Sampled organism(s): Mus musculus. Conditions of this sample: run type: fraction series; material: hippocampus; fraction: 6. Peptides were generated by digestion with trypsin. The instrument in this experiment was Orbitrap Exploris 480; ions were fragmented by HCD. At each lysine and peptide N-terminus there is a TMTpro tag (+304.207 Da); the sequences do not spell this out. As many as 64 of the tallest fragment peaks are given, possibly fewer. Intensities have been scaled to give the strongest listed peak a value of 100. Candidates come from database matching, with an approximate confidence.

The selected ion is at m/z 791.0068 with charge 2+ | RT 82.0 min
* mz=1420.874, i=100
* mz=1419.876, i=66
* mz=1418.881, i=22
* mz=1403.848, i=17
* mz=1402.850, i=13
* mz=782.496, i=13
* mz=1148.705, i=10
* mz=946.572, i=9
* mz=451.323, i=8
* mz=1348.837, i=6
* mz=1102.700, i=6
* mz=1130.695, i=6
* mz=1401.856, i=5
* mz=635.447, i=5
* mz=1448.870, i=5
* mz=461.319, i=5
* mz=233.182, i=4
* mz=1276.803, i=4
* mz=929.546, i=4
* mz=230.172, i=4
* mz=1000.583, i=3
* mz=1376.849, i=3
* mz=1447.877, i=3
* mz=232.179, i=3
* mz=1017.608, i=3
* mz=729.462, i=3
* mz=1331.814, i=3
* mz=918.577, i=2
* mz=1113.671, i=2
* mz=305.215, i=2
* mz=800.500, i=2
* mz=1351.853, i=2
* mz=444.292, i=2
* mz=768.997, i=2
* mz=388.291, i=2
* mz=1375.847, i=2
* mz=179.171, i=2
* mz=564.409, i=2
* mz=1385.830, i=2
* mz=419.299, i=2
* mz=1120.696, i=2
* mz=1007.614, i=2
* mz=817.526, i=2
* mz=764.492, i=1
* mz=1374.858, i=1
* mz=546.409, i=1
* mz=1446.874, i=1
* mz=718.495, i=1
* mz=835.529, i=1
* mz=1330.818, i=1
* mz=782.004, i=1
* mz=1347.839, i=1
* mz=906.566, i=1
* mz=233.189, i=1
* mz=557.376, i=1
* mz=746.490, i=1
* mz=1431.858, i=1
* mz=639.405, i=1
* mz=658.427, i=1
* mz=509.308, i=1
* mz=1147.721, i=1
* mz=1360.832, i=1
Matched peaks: [(782.496, "prec-NH3++"), (946.572, "b6"), (451.323, "y1"), (1102.700, "a8"), (1130.695, "b8"), (635.447, "y3"), (461.319, "b1"), (929.546, "b6-NH3"), (1000.583, "b7-NH3"), (1017.608, "b7"), (729.462, "b4-NH3"), (918.577, "a6"), (1113.671, "b8-NH3"), (305.215, "intact tag"), (800.500, "b5-NH3"), (564.409, "y2"), (1120.696, "y8"), (1007.614, "y7"), (817.526, "b5"), (764.492, "y4"), (546.409, "a2"), (718.495, "a4"), (835.529, "y5"), (782.004, "prec-H2O++"), (906.566, "y6"), (557.376, "b2-NH3"), (746.490, "b4"), (658.427, "b3-NH3"), (509.308, "b7++")]
Match: RITAAEALK, probability 0.99
PTMs: only the fixed ones | Monoisotopic mass: 1579.9907 Da | Error: +5.3 ppm | Share of listed intensity explained: 24% | Bonds covered: 8 of 8 | Protein: Calcium/calmodulin-dependent protein kinase type II subunit alpha (Camk2a, P11798) | Position in protein: 259-267 | Measured neutral mass: 1579.999 Da | Stretches of unproven order: none